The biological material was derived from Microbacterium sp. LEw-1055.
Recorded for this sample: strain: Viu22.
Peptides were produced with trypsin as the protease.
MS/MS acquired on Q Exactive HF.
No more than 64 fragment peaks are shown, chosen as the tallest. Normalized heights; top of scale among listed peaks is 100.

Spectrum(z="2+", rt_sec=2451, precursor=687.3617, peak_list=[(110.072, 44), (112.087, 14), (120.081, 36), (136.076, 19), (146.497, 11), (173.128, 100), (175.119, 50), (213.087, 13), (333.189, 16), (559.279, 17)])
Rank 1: TVPDFVRPESAR - 90%
PTMs: none | Error: -0.8 ppm | Protein: Methionine--tRNA ligase (metG, A0A147EYG1) | Neutral mass: 1372.709 Da | Order not shown by the fragments: T1-R7, P8-E9, S10-A11
Peak labels: 173.128 (a2+); 175.119 (y1+); 120.081 (imm(F)); 559.279 (y5+); 333.189 (y3+); 112.087 (imm(R-NH3)); 213.087 (internal PD)